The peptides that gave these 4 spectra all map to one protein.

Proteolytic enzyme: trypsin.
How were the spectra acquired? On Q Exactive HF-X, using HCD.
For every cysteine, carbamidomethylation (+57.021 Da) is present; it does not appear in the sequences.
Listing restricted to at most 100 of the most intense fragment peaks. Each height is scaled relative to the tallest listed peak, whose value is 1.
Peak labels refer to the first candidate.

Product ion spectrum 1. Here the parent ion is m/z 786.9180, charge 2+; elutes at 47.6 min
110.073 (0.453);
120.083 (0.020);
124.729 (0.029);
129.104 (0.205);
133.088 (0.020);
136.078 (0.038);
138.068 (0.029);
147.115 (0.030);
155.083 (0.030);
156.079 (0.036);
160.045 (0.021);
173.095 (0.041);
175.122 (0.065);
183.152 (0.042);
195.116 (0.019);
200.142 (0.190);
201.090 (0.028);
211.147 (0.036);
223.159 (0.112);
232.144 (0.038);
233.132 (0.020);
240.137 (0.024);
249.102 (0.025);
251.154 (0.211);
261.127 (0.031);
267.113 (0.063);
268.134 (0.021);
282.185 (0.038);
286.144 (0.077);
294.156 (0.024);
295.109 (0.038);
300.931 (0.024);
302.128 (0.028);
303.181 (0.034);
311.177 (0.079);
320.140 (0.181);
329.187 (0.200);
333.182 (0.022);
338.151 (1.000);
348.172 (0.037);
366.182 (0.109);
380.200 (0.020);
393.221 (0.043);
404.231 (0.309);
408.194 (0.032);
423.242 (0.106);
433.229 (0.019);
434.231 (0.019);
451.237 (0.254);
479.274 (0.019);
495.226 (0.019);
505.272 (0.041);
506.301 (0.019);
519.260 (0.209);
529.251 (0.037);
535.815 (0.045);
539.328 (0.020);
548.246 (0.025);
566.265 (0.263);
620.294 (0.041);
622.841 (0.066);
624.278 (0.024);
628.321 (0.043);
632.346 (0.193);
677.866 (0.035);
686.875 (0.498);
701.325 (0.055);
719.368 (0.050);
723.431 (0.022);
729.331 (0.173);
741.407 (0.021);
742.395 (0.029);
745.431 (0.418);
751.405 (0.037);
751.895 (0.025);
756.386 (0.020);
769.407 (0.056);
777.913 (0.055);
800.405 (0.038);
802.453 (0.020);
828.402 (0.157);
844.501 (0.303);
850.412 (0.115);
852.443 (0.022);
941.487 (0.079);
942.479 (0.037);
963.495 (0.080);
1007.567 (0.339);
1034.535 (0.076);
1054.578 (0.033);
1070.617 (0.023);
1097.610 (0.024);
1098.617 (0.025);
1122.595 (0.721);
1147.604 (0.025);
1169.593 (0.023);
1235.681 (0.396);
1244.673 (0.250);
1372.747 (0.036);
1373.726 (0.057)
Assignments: 110.07 immonium H, 136.08 immonium Y, 173.10 a2, 175.12 y1, 201.09 b2, 223.16 int(HL-CO), 232.14 y2, 249.10 int(EH-H2O), 251.15 int(HL), 267.11 int(EH), 303.18 y3, 320.14 b3-H2O, 338.15 b3, 366.18 int(HLD), 380.20 int(EHL), 404.23 y4, 423.24 a4, 433.23 b4-H2O, 451.24 b4, 495.23 int(EHLD), 519.26 y5, 529.25 int(HLDY), 566.27 b5, 632.35 y6, 677.87 y12-H2O++, 686.88 y12++, 729.33 b6, 742.40 y13-H2O++, 745.43 y7, 777.91 precursor-H2O++, 800.41 a7, 828.40 b7, 844.50 y8, 941.49 b8, 1007.57 y9, 1054.58 b9, 1122.60 y10, 1169.59 b10, 1235.68 y11, 1372.75 y12
Best candidate: AEHLDYVLIDTAGR
How sure: 99%
Likely interfering peptide: AKEPLAIMVDATGEK (2+, m/z 786.93): 147.12 y1, 200.14 b2, 329.19 b3, 333.18 y3, 434.23 y4, 505.27 y5, 539.33 b5, 620.29 y6, 719.37 y7, 850.41 y8, 963.50 y9, 1034.54 y10, 1244.67 y12, 1373.73 y13

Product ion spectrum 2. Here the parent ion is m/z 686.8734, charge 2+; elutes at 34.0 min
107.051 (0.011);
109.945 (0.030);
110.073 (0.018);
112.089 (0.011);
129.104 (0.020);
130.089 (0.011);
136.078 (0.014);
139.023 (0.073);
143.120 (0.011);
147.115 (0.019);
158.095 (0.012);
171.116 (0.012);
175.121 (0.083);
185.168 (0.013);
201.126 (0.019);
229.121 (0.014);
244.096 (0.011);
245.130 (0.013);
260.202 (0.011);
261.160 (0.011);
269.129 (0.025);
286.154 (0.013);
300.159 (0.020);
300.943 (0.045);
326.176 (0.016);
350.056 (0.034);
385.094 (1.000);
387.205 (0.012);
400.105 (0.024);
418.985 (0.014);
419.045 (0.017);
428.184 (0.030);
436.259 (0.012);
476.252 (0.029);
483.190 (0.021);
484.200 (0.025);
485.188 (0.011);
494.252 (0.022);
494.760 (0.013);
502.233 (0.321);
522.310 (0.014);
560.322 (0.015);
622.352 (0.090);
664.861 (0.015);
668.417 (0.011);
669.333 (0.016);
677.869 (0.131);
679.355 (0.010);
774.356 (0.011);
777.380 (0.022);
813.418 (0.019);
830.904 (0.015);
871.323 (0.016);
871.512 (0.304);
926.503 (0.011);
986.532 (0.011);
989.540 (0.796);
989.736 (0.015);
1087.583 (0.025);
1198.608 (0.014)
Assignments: 112.09 immonium R-NH3, 158.10 y1-NH3, 175.12 y1, 245.13 y2-NH3, 269.13 b2-NH3, 286.15 b2, 387.21 b3, 436.26 y8++, 502.23 b4, 560.32 y5, 622.35 y11++, 677.87 precursor-H2O++, 813.42 b7, 871.51 y8, 926.50 b8, 986.53 y9, 1087.58 y10, 1198.61 b11
Best candidate: ERTDPTLLNASR
How sure: 99%

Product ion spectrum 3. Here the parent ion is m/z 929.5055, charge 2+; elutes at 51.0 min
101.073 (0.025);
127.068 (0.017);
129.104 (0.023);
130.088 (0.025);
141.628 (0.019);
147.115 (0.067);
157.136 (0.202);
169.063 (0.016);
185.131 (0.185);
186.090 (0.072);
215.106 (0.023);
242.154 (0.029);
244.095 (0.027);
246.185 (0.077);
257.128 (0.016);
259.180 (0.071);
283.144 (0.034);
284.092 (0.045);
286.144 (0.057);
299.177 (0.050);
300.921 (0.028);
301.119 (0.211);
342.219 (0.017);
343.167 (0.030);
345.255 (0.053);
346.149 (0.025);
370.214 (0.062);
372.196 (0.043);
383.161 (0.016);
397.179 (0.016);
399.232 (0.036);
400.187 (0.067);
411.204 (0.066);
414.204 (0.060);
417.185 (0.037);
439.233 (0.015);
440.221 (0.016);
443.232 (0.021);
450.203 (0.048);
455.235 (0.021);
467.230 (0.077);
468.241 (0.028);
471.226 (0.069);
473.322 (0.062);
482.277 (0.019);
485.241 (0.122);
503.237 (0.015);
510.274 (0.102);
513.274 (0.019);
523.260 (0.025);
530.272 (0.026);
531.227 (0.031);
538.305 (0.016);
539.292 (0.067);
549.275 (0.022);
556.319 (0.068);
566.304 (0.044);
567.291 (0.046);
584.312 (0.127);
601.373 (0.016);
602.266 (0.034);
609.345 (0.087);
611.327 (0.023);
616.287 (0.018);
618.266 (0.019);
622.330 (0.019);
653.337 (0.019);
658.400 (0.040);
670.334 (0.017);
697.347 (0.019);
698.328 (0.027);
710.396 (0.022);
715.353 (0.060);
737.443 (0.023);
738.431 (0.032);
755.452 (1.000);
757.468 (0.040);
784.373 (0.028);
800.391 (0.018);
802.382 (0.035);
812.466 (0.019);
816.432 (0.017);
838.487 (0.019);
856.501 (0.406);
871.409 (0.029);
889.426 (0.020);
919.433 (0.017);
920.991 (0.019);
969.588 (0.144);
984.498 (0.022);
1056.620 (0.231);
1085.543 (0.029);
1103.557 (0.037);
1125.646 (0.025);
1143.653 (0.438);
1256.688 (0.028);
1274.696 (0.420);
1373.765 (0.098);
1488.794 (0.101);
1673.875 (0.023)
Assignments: 101.07 immonium Q, 129.10 y1-H2O, 130.09 y1-NH3, 147.12 y1, 157.14 a2, 185.13 b2, 186.09 int(GQ), 215.11 int(DV), 242.15 b3, 244.10 int(QD), 246.19 y2, 257.13 int(QQ), 283.14 int(PGQ), 299.18 int(IGQ), 301.12 int(GQD), 342.22 a4, 343.17 int(QDV), 345.26 y3, 346.15 int(DVM), 370.21 b4, 399.23 int(SLTP), 400.19 int(GQDV), 411.20 int(PGQQ), 414.20 int(IGQD), 467.23 b5-H2O, 485.24 b5, 510.27 int(PGQQV), 556.32 a6, 566.30 b6-H2O, 567.29 b6-NH3, 584.31 b6, 601.37 y5, 609.35 int(PGQQVV), 658.40 y6, 697.35 b7-H2O, 698.33 b7-NH3, 715.35 b7, 738.43 y7-NH3, 755.45 y7, 784.37 b8-H2O, 802.38 b8, 838.49 y8-H2O, 856.50 y8, 871.41 b9-H2O, 889.43 b9, 920.99 precursor-NH3++, 969.59 y9, 984.50 b10-H2O, 1056.62 y10, 1085.54 b11-H2O, 1103.56 b11, 1125.65 y11-H2O, 1143.65 y11, 1256.69 y12-H2O, 1274.70 y12, 1373.77 y13, 1488.79 y14, 1673.88 y16
Best candidate: AIGQDVMSSLTPGQQVVK
How sure: 99%

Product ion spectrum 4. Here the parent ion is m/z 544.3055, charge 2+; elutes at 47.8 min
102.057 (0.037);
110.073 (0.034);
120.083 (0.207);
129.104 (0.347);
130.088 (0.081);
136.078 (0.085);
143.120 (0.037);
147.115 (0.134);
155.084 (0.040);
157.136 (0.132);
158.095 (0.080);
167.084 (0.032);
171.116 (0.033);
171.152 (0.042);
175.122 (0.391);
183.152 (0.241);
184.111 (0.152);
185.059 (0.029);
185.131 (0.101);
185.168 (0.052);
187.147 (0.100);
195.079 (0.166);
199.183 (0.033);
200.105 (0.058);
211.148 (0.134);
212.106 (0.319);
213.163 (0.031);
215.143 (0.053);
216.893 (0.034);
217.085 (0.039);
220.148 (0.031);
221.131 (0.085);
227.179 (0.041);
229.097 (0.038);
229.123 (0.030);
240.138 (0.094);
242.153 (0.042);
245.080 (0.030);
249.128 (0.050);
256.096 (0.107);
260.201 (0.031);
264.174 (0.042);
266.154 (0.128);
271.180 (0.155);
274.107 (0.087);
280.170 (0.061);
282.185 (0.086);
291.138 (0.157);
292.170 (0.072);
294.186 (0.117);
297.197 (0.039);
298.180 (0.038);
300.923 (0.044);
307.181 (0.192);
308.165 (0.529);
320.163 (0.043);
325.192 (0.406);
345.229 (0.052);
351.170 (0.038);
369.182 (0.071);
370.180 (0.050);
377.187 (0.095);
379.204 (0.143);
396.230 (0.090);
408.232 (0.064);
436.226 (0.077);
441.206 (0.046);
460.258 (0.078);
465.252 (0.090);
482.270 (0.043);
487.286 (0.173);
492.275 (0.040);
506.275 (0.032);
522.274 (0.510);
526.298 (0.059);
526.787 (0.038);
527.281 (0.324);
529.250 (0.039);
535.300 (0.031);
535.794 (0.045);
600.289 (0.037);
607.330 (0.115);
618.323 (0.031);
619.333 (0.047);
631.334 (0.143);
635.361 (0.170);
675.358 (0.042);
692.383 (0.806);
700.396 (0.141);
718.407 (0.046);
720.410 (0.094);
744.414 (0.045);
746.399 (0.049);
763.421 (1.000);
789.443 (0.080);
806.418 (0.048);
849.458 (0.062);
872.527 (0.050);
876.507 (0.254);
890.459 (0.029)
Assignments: 120.08 immonium F, 129.10 y1-H2O, 130.09 y1-NH3, 143.12 int(GL-CO), 147.12 y1, 157.14 int(LA-CO), 171.12 int(GL), 183.15 int(PL-CO), 184.11 a2, 185.13 int(LA), 195.08 b2-NH3, 211.15 int(PL), 212.11 b2, 229.10 int(GGN), 242.15 int(LAG), 282.19 int(PLA), 294.19 y2, 297.20 a3, 307.18 b3-H2O, 308.17 b3-NH3, 325.19 b3, 379.20 b4-NH3, 396.23 b4, 408.23 y3, 436.23 b5-NH3, 465.25 y4, 487.29 y10++, 522.27 y5, 535.30 precursor-H2O++, 535.79 precursor-NH3++, 635.36 y6, 675.36 y7-NH3, 692.38 y7, 746.40 y8-NH3, 763.42 y8, 876.51 y9
Best candidate: NPLAGLGGNFK
How sure: 99%

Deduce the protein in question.
Signal recognition particle protein (ffh, A0A1D2K7G6, Brochothrix thermosphacta).

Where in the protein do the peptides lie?
AIGQDVMSSLTPGQQVVK (60-77), AEHLDYVLIDTAGR (182-195), ERTDPTLLNASR (387-398), NPLAGLGGNFK (441-451).

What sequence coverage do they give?
The coverage comes to 55 of 454 residues, or 12%.